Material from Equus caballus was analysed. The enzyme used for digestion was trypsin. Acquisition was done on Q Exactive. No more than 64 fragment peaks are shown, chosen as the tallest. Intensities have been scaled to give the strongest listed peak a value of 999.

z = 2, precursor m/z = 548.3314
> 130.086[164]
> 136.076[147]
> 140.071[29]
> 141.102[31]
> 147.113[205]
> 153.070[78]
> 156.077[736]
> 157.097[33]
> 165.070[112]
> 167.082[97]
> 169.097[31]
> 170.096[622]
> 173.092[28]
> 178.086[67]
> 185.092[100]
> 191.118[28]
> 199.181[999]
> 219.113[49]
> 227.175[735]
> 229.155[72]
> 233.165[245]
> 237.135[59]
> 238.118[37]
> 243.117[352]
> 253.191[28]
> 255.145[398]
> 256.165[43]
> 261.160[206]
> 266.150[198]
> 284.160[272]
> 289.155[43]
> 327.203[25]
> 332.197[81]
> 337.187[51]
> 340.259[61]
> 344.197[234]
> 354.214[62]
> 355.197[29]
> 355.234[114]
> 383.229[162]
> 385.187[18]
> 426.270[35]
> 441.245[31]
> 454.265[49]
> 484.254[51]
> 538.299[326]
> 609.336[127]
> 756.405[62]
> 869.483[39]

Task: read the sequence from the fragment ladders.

A neutral mass of 1094.648 Da follows from the precursor at m/z 548.3314 with charge 2+.

For the y series, read from the C-terminus and start from water plus a proton (19.018):
y1 156.077: +137.059 = H
y2 255.145: +99.068 = V
y3 354.214: +99.069 = V
y4 441.245: +87.031 = S
y5 538.299: +97.054 = P
y6 609.336: +71.037 = A
y7 756.405: +147.069 = F
y8 869.483: +113.078 = L/I
From the last y ion to the whole peptide (MH+): 226.17 = perhaps L/I + L/I

b series, reading in from the N-terminus, initial value a proton (1.007):
b2 227.175: +226.168 = perhaps L/I + L/I
b3 340.259: +113.084 = L/I

So far the sequence reads (226.168 Da)LFAPSVVH, with masses in place of the unread parts. L = Leu or Ile.

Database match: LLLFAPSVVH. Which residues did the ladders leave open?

Gap 226.168 -> LL (226.168)
Whole peptide: calculated 1094.649 Da, measured 1094.648.

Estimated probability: 99%
Annotation: 141.102 (internal AP-CO); 156.077 (y1); 157.097 (internal PS-CO); 167.082 (internal PS-H2O); 169.097 (internal AP); 185.092 (internal PS); 191.118 (internal FA-CO); 199.181 (a2); 219.113 (internal FA); 227.175 (b2); 233.165 (internal LF-CO); 237.135 (y2-H2O); 255.145 (y2); 261.160 (internal LF); 266.150 (internal PSV-H2O); 284.160 (internal PSV); 332.197 (internal LFA); 340.259 (b3); 354.214 (y3); 355.197 (internal APSV); 383.229 (internal PSVV); 441.245 (y4); 538.299 (y5); 609.336 (y6); 756.405 (y7); 869.483 (y8)